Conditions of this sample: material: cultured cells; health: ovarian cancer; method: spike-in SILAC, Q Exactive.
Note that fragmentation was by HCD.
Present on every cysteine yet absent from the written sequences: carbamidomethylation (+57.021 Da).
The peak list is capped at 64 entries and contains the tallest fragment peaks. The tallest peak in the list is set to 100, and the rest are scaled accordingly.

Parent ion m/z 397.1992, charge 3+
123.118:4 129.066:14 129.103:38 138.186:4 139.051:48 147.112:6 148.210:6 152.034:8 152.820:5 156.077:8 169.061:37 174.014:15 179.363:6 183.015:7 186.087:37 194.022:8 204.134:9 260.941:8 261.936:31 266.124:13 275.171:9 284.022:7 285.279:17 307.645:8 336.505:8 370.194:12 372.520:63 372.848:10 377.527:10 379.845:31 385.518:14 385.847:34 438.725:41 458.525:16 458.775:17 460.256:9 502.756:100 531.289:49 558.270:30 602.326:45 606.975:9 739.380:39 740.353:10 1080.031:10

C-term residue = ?
Lysine (K).

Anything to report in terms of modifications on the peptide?
No, there is none to report.

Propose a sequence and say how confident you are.
GQGAHHAAGQAGK - 99%

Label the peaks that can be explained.
502.756,y11^2
531.289,y6
602.326,y7
438.725,y9^2
739.380,y8
129.103,y1-H2O
186.087,b2
169.061,b2-NH3
558.270,y12-NH3^2
129.066,internal-GA
266.124,internal-GAH
370.194,y8^2
460.256,y5
275.171,y3
204.134,y2
147.112,y1

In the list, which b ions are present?
b2.

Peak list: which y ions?
y1, y2, y3, y5, y6, y7, y8, y9 and y11.